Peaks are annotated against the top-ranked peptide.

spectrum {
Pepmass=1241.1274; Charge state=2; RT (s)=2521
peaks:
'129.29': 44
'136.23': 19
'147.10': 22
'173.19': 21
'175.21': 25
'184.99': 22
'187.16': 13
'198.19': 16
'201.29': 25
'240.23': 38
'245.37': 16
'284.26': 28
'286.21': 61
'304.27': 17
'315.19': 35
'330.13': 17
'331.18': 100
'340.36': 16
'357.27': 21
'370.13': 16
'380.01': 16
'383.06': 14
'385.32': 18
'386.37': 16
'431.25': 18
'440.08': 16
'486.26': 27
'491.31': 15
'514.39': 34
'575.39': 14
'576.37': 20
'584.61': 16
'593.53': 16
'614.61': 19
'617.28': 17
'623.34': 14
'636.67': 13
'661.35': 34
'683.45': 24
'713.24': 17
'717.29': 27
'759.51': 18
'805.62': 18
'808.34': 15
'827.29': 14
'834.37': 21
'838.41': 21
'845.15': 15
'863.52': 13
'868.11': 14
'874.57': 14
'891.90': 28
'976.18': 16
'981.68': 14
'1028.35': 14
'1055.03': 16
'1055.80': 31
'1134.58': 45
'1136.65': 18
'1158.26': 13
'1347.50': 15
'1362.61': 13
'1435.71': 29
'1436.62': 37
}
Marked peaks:
147.10: y1+ +K
331.18: y3+ +PS
661.35: y6+ +GC[Carbamidomethyl]I
874.57: y8+ +NV
1362.61: y13+
173.19: b2+ +TA
286.21: b3+ +I
385.32: b4+ +V
514.39: b5+ +E
805.62: b7+ +KY
357.27: a4+
486.26: a5+
136.23: Imm-Y
What it could be:
1) TAIVEKYNSLGGTC[Carbamidomethyl]LNVGC[Carbamidomethyl]IPSK, confident
Modified residues: carbamidomethylation on C14 and carbamidomethylation on C19
Chemical formula: C106H177N29O35S2
Calculated mass: 2480.2403 Da
Mass error: -0.0 ppm
Bond coverage: 10 of 22
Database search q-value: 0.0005
Order not shown by the fragments: T1-A2, K6-Y7, N8-L10, G11-L15, N16-V17, G18-I20, P21-S22

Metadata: The sample is from Flavobacterium sp. 316. Sample conditions: strain: DSM2064 (UW101); treatment: phosphate replete; dose: 1.4 mM KH2PO4; medium: Minimal A medium with glucose. The protein sample was treated with trypsin for digestion. Spectra from Orbitrap Fusion ETD. Expect fragment mass errors of up to 0.5 m/z.